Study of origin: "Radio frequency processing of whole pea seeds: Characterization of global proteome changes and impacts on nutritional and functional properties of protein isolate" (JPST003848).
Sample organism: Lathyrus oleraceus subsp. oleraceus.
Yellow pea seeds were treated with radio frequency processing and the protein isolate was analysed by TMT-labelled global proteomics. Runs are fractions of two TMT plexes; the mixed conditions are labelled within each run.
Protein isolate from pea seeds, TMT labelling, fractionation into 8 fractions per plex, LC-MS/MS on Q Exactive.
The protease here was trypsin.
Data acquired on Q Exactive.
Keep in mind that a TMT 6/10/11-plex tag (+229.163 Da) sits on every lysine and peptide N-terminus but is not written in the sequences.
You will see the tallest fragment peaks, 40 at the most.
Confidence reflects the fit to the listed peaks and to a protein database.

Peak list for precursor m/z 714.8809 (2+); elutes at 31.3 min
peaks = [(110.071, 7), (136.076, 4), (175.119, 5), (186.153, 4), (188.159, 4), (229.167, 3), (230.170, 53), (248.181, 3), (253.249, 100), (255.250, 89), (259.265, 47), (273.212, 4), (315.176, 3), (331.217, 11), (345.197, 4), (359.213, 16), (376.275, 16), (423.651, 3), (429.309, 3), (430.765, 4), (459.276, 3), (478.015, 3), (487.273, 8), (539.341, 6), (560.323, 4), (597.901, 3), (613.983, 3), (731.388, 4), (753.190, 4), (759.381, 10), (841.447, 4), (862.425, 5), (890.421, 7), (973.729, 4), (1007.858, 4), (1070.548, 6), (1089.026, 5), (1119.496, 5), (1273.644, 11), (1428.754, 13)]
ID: EQTGNMYK
Confidence in the match: 0.99
Formula: C56[13C]8H103N13[15N]2O19S; Precursor mass error: -0.8 ppm; Matched intensity: 35%; Backbone bonds with an ion: 6 of 7; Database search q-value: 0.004; Protein: ERBB-3 BINDING PROTEIN 1 (KIW84_056729, A0A9D4X406); Location: 59-66; Neutral mass: 1427.747 Da; Residues the ladder does not order: G4-N5
Marked peaks:
| m/z | ion |
|---|---|
| 136.076 | Y immonium |
| 230.170 | intact tag |
| 331.217 | a1 |
| 359.213 | b1 |
| 376.275 | y1 |
| 459.276 | a2 |
| 487.273 | b2 |
| 539.341 | y2 |
| 560.323 | a3 |
| 731.388 | a5 |
| 759.381 | b5 |
| 841.447 | y5 |
| 862.425 | a6 |
| 890.421 | b6 |
| 1070.548 | y7 |
| 1428.754 | precursor |